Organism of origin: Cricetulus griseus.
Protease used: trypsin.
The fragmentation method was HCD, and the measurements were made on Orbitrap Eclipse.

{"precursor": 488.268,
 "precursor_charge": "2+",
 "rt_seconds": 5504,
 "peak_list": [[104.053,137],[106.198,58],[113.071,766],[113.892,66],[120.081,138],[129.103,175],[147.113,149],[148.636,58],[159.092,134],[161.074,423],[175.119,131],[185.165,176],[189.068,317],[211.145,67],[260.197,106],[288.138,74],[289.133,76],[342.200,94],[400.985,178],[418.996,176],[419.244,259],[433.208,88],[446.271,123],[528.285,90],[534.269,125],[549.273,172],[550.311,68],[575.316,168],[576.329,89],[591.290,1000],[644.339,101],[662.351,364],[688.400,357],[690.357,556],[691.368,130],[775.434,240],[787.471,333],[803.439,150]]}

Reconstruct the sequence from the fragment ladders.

The precursor ion (m/z 488.268, charge 2+) has a neutral mass of 974.521 Da.

y series | from C-terminus | start H2O + H+ (19.018):
y1 147.113: +128.095 = K
y2 260.197: +113.084 = L/I
y3 446.271: +186.074 = W
y4 575.316: +129.045 = E
y5 688.400: +113.084 = L/I
y6 787.471: +99.071 = V
Spacing between the final y ion and MH+: 188.06 = a gap, perhaps G + M

b ladder, starting at 1.007 for a proton, read from the N-terminus:
b2 189.068: +188.061 = a gap, perhaps G + M, or S + T
b3 288.138: +99.070 = V

These steps get as far as <188.061>VLEWLK, leaving the gaps open. L stands for leucine or isoleucine, which have the same mass.

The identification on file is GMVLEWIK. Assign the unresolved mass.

188.061 = GM (calculated 188.062)
Calculated mass 974.526 Da; observed 974.521 Da.

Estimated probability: 99%
Fragment ions: {"104.05": "M immonium", "129.10": "y1-H2O", "147.11": "y1", "159.09": "W immonium", "161.07": "a2", "189.07": "b2", "260.20": "y2", "288.14": "b3", "342.20": "internal VLE", "446.27": "y3", "575.32": "y4", "688.40": "y5", "787.47": "y6"}